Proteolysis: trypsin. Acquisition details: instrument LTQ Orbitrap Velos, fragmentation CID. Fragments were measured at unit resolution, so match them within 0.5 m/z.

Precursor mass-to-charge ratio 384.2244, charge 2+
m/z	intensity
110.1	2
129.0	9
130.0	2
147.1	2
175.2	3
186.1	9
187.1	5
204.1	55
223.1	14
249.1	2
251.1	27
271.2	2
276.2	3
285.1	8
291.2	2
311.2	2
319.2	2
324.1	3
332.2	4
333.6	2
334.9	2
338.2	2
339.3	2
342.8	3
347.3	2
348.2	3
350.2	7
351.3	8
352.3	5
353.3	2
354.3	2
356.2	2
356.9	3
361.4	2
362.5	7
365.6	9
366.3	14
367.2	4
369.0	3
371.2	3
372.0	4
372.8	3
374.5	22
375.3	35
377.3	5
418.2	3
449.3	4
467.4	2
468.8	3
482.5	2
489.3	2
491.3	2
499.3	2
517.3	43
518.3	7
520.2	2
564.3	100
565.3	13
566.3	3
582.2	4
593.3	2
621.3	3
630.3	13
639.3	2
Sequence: HIVVDGK
Confidence: 99%
PTMs: none
Error: +0.7 ppm
Share of listed intensity explained: 67%
Bond coverage: 6 of 6
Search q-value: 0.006
Neutral mass: 766.434 Da
Stretches of unproven order: none
Fragment matches:
110.1	2	unknown
129.0	9	y1-H2O
130.0	2	unknown
147.1	2	y1
175.2	3	unknown
186.1	9	y2-H2O
187.1	5	unknown
204.1	55	y2
223.1	14	a2
249.1	2	unknown
251.1	27	b2
271.2	2	unknown
276.2	3	unknown
285.1	8	unknown
291.2	2	unknown
311.2	2	unknown
319.2	2	unknown
324.1	3	unknown
332.2	4	b3-H2O
333.6	2	unknown
334.9	2	unknown
338.2	2	unknown
339.3	2	unknown
342.8	3	unknown
347.3	2	unknown
348.2	3	unknown
350.2	7	b3
351.3	8	unknown
352.3	5	unknown
353.3	2	unknown
354.3	2	unknown
356.2	2	unknown
356.9	3	unknown
361.4	2	unknown
362.5	7	unknown
365.6	9	unknown
366.3	14	unknown
367.2	4	unknown
369.0	3	unknown
371.2	3	unknown
372.0	4	unknown
372.8	3	unknown
374.5	22	unknown
375.3	35	parent-H2O^2+
377.3	5	unknown
418.2	3	y4
449.3	4	b4
467.4	2	unknown
468.8	3	unknown
482.5	2	unknown
489.3	2	unknown
491.3	2	unknown
499.3	2	unknown
517.3	43	y5
518.3	7	y5 iso1
520.2	2	unknown
564.3	100	b5
565.3	13	b5 iso1
566.3	3	unknown
582.2	4	unknown
593.3	2	unknown
621.3	3	b6
630.3	13	y6
639.3	2	unknown